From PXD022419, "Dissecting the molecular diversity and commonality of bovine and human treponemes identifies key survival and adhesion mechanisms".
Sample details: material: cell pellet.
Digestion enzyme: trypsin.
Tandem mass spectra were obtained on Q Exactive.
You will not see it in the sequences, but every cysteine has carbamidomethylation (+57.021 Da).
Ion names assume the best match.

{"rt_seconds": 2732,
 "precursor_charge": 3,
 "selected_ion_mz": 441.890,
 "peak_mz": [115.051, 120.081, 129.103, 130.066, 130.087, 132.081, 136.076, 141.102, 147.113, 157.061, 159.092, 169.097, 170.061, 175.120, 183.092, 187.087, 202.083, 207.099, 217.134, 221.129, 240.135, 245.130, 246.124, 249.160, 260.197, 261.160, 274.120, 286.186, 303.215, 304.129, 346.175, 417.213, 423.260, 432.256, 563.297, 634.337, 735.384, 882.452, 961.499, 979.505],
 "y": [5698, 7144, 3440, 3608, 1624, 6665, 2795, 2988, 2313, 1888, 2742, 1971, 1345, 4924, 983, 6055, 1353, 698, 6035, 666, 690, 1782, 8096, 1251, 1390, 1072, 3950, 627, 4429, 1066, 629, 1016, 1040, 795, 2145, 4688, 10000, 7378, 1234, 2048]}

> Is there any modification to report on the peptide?
Negative.

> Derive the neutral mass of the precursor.
Evaluating 3 × (m/z − 1.00728) gives 1322.648 Da.

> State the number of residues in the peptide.
11 amino acid residues.

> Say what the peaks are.
175.120: y1 | 303.215: y2 | 432.256: y3 | 563.297: y4 | 634.337: y5 | 735.384: y6 | 882.452: y7 | 979.505: y8 | 274.120: b2 | 286.186: y2-17 | 961.499: y8-18 | 246.124: a2 | 141.102: internal AP-28 | 169.097: internal AP | 217.134: internal PF-28 | 245.130: internal PF | 346.175: internal PFT | 417.213: internal APFT | 120.081: immonium F | 159.092: immonium W

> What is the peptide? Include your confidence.
SWAPFTAMEKR (confidence 0.99)

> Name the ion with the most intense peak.
Identity of m/z 735.384: y6 - the last 6 residues (TAMEKR), charge 1+.

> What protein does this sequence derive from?
Carbamoyltransferase YgeW (HMPREF9195_00459, A0AA87TH88, Treponema medium), residues 272 to 282.

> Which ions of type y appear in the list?
y1, y2, y3, y4, y5, y6, y7 and y8.

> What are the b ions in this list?
b2.